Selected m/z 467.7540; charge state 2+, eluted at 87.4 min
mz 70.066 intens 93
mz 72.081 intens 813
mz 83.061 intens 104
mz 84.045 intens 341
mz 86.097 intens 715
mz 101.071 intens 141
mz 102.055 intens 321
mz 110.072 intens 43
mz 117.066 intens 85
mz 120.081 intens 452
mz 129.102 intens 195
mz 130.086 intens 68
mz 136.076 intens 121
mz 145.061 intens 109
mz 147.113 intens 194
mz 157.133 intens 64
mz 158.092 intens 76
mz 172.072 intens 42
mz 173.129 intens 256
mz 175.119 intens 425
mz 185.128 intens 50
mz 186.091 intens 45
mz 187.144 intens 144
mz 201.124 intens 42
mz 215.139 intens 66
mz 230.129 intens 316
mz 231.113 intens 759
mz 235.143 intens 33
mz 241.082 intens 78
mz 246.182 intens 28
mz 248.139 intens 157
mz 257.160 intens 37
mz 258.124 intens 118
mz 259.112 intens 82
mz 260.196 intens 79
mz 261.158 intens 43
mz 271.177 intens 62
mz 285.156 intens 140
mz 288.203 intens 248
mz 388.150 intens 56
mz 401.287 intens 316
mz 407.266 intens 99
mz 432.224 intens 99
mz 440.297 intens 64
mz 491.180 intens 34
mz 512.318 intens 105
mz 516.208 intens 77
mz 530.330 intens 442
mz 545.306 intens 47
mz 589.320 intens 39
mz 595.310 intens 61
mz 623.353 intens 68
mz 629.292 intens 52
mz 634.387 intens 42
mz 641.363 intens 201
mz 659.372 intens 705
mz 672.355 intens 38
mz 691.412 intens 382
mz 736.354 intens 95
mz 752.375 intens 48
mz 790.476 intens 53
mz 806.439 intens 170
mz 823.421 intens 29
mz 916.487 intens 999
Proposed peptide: QFEELLR
Posterior probability: 99%
Mods: none; Intensity explained: 45%; Cleavages seen: 6 of 6; Source protein: Glutaredoxin-3 (Glrx3, Q9JLZ1); Location: 23-29; Taxon: Rattus norvegicus
Matched peaks: Imm-E-H2O at 84.05, Imm-L/I at 86.10, a1 at 101.07, Imm-E at 102.06, Imm-F at 120.08, y1-NH3 at 158.09, y1 at 175.12, a2 at 248.14, b2-H2O at 258.12, y2-NH3 at 271.18, y2 at 288.20, b3-NH3 at 388.15, y3 at 401.29, y4-H2O at 512.32, b4-H2O at 516.21, y4 at 530.33, b5-H2O at 629.29, y5-H2O at 641.36, y5 at 659.37, y6 at 806.44

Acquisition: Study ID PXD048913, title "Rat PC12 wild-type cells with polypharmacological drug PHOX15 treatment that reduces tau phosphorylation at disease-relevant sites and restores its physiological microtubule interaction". Taxonomy: Rattus norvegicus. enzyme=trypsin. Acquired on Q Exactive.